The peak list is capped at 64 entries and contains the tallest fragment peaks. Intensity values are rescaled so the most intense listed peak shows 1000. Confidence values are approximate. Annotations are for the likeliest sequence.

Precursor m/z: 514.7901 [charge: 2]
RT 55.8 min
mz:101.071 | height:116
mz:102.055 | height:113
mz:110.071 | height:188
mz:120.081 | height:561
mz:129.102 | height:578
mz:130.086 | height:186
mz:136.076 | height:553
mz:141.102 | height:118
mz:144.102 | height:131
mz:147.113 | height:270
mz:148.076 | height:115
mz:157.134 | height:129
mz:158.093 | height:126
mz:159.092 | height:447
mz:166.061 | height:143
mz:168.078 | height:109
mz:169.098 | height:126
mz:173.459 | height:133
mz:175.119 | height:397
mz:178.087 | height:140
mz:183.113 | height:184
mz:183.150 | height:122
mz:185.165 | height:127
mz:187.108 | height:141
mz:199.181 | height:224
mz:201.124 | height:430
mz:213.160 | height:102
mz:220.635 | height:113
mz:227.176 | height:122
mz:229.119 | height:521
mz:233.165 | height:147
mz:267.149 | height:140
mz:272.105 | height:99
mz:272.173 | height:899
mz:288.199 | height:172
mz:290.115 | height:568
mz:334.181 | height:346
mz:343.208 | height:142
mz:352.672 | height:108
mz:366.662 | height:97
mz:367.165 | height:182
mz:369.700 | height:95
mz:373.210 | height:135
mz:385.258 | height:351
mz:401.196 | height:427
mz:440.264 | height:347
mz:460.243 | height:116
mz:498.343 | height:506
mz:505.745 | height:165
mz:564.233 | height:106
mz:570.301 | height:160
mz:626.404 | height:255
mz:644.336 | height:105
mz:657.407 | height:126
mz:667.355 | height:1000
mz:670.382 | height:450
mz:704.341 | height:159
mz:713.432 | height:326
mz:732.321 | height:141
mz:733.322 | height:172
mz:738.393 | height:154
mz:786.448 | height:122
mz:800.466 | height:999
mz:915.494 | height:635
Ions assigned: 101.07 [imm. Q], 158.09 [y1-NH3], 175.12 [y1], 201.12 [a2], 229.12 [b2], 272.17 [y2], 385.26 [y3], 498.34 [y4], 626.40 [y5], 644.34 [b6], 713.43 [y6], 800.47 [y7], 915.49 [y8]
Leading candidate: LDSSQLIPR (99%)
Formula: C44H77N13O15 | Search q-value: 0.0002 | Protein's organism: Mus musculus

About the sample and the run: The sample originates from Mus musculus. Sample conditions: material: placental extracellular vesicles; time: embryonic day 10.5; extract: size exclusion chromatography EVs, gel band. Digest: trypsin. Spectrometer: Orbitrap Fusion.